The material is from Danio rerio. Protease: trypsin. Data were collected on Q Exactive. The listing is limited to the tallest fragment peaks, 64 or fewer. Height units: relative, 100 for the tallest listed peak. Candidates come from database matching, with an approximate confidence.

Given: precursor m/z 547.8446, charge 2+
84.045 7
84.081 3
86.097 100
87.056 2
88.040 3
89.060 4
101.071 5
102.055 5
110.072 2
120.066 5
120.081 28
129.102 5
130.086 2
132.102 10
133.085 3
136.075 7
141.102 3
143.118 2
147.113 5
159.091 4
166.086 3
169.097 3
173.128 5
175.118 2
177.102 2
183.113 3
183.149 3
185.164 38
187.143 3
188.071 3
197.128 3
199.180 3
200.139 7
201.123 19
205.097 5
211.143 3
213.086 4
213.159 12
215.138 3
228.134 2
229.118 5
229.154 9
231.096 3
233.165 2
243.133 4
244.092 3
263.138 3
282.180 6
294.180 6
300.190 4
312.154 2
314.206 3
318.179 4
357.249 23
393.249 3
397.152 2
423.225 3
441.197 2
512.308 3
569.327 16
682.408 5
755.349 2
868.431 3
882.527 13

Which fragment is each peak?
84.081: Imm-K-17
86.097: Imm-L/I
88.040: Imm-D
129.102: y1-18
130.086: y1-17
147.113: y1
173.128: internal SL-28
183.113: internal SL-18
183.149: internal LP-28
185.164: a2
201.123: internal SL
211.143: internal LP
213.086: internal PD
213.159: b2
282.180: b3-18
300.190: b3
314.206: internal SLL
357.249: y3
423.225: internal LPDP
569.327: y5
682.408: y6
882.527: y8

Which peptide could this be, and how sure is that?
  LVSLLPDPLK	99%